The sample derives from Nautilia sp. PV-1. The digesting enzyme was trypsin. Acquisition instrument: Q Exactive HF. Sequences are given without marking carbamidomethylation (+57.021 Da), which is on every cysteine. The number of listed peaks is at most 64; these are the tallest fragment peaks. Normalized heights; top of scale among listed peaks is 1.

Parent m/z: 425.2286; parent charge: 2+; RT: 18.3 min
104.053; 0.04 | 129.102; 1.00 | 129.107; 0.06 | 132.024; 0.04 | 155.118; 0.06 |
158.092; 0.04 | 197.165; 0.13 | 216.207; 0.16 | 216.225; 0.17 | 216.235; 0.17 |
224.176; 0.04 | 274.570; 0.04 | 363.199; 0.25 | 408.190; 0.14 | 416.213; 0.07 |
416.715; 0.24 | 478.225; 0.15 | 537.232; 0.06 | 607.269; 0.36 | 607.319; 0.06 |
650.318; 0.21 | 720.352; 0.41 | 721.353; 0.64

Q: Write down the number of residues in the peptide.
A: 7 residues in total.

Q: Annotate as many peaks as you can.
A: 408.19 y3, 537.23 y4, 650.32 y5, 721.35 y6, 129.10 y1-H2O, 416.72 precursor-NH3++

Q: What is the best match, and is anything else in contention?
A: {"KALECTK": "firm"}

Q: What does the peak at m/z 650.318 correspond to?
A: The peak at m/z 650.318 is the ion y5, which here means the last 5 residues (LECTK), charge 1+.

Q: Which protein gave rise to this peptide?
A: Methyl-accepting chemotaxis sensory transducer (NAMH_0537, B9L8J5, Nautilia profundicola), residues 430 to 436.